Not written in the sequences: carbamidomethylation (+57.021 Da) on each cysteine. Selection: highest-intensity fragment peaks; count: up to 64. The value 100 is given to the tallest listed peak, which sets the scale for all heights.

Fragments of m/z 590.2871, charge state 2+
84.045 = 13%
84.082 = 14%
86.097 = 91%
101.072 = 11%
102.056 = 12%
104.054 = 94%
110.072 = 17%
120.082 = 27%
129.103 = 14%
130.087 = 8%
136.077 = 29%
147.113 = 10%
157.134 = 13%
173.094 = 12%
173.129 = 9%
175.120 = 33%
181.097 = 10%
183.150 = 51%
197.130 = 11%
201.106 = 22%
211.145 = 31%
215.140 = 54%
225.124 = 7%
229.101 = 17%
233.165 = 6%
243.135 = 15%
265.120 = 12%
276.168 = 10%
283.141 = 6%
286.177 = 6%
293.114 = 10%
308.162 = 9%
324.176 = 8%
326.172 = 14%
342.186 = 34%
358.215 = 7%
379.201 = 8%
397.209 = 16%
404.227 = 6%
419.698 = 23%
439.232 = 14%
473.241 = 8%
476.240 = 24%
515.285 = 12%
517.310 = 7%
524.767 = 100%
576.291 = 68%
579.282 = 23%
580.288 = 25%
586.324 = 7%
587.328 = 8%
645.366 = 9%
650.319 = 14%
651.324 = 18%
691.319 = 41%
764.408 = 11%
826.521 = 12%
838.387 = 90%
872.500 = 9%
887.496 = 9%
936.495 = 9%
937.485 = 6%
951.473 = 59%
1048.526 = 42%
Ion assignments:
175.120	y1
276.168	y2
439.232	y3
576.291	y4
691.319	y5
838.387	y6
419.698	y6(2+)
951.473	y7
476.240	y7(2+)
1048.526	y8
524.767	y8(2+)
229.101	b2
342.186	b3
324.176	b3-H2O
201.106	a2
183.150	int. PL-CO
211.145	int. PL
265.120	int. YT
358.215	int. PLF
473.241	int. PLFD
86.097	imm(L/I)
104.054	imm(M)
110.072	imm(H)
120.082	imm(F)
136.077	imm(Y)
Best match: MPLFDHYTR, very strong, 99%
PTMs: none; Monoisotopic mass: 1178.5543 Da; Precursor error: +4.6 ppm; Precursor neutral mass: 1178.560 Da

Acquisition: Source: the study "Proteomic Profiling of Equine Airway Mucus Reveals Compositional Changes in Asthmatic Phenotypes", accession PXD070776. Sampled organism(s): Equus caballus. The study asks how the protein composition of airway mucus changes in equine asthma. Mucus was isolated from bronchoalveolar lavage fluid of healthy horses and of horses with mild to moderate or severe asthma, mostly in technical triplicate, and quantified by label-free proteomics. Sample details: material: airway mucus from bronchoalveolar lavage fluid; extract: Alcian Blue precipitated mucus pellet, FASP tryptic digest. Digestion: trypsin. The spectra come from Q Exactive HF, and fragmentation was by HCD.